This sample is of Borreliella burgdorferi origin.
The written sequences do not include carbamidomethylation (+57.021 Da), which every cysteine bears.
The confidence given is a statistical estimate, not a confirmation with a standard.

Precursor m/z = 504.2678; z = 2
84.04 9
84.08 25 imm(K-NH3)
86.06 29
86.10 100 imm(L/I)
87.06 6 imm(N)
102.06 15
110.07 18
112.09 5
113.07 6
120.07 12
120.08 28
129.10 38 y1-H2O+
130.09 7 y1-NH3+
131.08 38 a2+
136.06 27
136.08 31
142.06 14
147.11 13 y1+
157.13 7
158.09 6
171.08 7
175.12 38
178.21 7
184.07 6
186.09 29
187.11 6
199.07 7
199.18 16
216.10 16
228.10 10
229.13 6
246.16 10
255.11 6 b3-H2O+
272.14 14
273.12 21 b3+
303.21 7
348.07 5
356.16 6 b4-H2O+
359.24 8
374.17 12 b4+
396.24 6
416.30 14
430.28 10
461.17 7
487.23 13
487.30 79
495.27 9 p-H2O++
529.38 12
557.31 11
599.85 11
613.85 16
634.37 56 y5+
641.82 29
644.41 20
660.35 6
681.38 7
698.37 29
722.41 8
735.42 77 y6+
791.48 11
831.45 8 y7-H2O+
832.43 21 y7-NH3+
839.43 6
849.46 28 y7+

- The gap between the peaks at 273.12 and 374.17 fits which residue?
  Measured gap 101.05 versus residue mass 101.05: a match to threonine (T).

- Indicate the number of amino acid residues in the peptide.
  It contains 9 residues.

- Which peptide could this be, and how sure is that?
  GTNTTLCIK [probable, 90%]

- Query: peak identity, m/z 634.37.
  Ion y5+ is the peak at m/z 634.37: the last 5 residues (TLCIK), charge 1+.